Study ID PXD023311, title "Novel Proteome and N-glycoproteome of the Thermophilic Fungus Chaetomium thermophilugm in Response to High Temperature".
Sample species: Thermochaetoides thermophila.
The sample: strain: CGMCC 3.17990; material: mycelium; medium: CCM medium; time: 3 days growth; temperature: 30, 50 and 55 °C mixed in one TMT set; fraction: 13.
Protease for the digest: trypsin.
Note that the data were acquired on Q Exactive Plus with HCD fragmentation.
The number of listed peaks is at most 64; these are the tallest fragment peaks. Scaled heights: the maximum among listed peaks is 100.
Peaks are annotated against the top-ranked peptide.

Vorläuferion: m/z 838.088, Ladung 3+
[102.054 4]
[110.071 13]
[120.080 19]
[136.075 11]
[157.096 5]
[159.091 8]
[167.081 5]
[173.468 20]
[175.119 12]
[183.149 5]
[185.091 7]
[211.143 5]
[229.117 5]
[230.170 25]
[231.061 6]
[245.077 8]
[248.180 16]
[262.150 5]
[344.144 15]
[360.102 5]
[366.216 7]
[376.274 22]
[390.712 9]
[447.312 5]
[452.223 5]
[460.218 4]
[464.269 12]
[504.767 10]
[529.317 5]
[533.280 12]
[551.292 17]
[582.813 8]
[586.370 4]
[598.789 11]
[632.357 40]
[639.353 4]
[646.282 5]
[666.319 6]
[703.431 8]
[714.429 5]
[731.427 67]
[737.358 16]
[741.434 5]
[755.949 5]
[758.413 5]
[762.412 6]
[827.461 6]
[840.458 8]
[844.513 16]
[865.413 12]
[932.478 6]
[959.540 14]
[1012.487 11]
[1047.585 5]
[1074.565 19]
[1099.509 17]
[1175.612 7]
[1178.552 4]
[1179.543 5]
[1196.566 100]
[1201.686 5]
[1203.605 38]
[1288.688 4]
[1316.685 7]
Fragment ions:
| m/z | ion |
|---|---|
| 102.054 | immonium E |
| 120.080 | immonium F |
| 136.075 | immonium Y |
| 157.096 | int. PS-CO |
| 167.081 | int. PS-H2O |
| 175.119 | y1 |
| 183.149 | int. IP-CO |
| 185.091 | int. PS |
| 211.143 | int. IP |
| 229.117 | int. LD |
| 230.170 | whole tag |
| 231.061 | int. DD |
| 245.077 | int. DE |
| 344.144 | int. LDD |
| 360.102 | int. DDE |
| 452.223 | y3 |
| 460.218 | int. PSFQ |
| 464.269 | b2 |
| 533.280 | y4-H2O |
| 551.292 | y4 |
| 598.789 | y10^2 |
| 632.357 | b4 |
| 646.282 | int. PSFQAD |
| 666.319 | y5 |
| 703.431 | a5 |
| 731.427 | b5 |
| 737.358 | y6 |
| 844.513 | b6 |
| 865.413 | y7 |
| 959.540 | b7 |
| 1012.487 | y8 |
| 1074.565 | b8 |
| 1099.509 | y9 |
| 1175.612 | a9 |
| 1178.552 | y10-H2O |
| 1179.543 | y10-NH3 |
| 1196.566 | y10 |
| 1203.605 | b9 |
| 1288.688 | a10 |
| 1316.685 | b10 |
Sequence: [+229.1629]-SFPAVLDDEIPSFQADVNYR
Assignment confidence: 0.99
Mods: a TMT 6/10/11-plex tag on the N-terminus | Chemical formula: C111[13C]4H171N26[15N]O36 | Calculated monoisotopic mass: 2511.2485 Da | Explained intensity: 76% | Source protein: Carbohydrate esterase family 16 protein (CTHT_0038570, G0S8M1) | Precursor neutral mass: 2511.242 Da